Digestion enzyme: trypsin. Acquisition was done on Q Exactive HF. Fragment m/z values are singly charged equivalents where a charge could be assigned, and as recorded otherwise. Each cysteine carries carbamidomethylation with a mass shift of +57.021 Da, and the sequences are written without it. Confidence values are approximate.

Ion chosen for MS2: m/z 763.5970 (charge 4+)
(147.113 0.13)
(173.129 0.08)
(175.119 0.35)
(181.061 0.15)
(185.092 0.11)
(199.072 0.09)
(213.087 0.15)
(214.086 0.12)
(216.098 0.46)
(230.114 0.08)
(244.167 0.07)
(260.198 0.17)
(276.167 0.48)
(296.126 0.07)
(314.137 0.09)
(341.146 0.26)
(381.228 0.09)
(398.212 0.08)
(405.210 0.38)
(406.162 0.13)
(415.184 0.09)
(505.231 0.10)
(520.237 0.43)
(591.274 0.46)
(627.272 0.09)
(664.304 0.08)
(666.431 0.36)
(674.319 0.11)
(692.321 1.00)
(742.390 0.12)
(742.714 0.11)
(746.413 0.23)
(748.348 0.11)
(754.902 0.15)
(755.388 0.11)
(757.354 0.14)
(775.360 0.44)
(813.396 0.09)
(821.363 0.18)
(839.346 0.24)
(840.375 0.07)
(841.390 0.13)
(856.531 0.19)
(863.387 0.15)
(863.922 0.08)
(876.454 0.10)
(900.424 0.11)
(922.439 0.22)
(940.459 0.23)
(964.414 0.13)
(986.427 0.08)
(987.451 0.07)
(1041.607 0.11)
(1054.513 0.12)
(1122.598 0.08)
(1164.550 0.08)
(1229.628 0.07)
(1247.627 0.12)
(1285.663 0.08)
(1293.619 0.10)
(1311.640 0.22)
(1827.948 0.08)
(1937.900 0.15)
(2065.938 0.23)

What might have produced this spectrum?
  SQEM[Oxidation]VHLVNKEPSETPDQFM[Oxidation]TADETR (prob. 0.98)

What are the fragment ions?
* 175.119 = y1
* 276.167 = y2
* 405.210 = y3
* 520.237 = y4
* 591.274 = y5
* 692.321 = y6
* 986.427 = y8
* 775.360 = y20+++
* 216.098 = b2
* 841.390 = b7
* 940.459 = b8
* 1311.640 = b11
* 1937.900 = b17
* 2065.938 = b18
* 674.319 = y6-H2O
* 199.072 = b2-NH3
* 664.304 = b6-CH4SO
* 876.454 = b8-CH4SO
* 922.439 = b8-H2O
* 1293.619 = b11-H2O
* 813.396 = a7
* 185.092 = internal-PS
* 213.087 = internal-PD
* 296.126 = internal-EPS-H2O
* 314.137 = internal-EPS
* 341.146 = internal-PDQ
* 415.184 = internal-PSET

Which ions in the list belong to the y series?
y1, y2, y3, y4, y5, y6, y8 and y20.

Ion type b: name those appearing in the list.
b2, b7, b8, b11, b17 and b18.

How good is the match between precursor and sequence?
Compared with the calculated m/z (763.5972), the error amounts to -0.3 ppm.